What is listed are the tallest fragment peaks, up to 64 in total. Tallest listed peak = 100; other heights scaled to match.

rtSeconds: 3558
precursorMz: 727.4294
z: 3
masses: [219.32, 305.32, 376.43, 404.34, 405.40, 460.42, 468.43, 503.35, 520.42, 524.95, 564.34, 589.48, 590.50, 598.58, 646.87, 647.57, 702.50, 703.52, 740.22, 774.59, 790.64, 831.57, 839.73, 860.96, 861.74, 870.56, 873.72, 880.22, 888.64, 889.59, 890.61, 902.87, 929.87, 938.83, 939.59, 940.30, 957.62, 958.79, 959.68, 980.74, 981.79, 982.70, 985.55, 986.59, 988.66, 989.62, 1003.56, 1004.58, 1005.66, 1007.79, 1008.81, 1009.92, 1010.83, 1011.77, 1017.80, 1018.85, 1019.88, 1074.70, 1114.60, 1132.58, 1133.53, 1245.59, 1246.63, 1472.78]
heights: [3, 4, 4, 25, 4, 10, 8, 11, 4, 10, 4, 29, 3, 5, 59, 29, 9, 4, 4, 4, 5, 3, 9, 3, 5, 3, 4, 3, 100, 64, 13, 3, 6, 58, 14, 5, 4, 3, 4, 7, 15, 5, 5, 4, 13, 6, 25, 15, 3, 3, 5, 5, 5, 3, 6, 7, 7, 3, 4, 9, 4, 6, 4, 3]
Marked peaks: 376.43 a1, 404.34 b1, 405.40 b1 M+1, 460.42 y4, 468.43 b3^2, 503.35 b2, 524.95 b4^2, 589.48 y5 or b5^2, 646.87 b6^2, 702.50 y6, 703.52 y6 M+1, 740.22 b8^2, 831.57 y7, 839.73 y12^2, 870.56 y8-18, 888.64 y8, 889.59 y8 M+1, 985.55 y9-18, 1003.56 y9, 1004.58 y9 M+1, 1114.60 y10-18, 1132.58 y10, 1133.53 y10 M+1, 1245.59 y11, 1246.63 y11 M+1
Match: [iTRAQ8plex]-VVK[iTRAQ8plex]LEN[Deamidated]GEIETIAR - firm, 99%
Elemental formula: C82[13C]14H166N24[15N]2O30
Calculated mass: 2179.2674 Da
Precursor mass error: -0.5 ppm
Explained intensity: 60%
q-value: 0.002
Precursor neutral mass: 2179.266 Da

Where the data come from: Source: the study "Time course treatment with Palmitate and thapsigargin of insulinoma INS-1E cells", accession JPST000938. The sample was sourced from Rattus rattus. Protein digestion was performed with trypsin. These are CID spectra acquired on LTQ Orbitrap Velos. Fragments were measured at unit resolution, so match them within 0.5 m/z.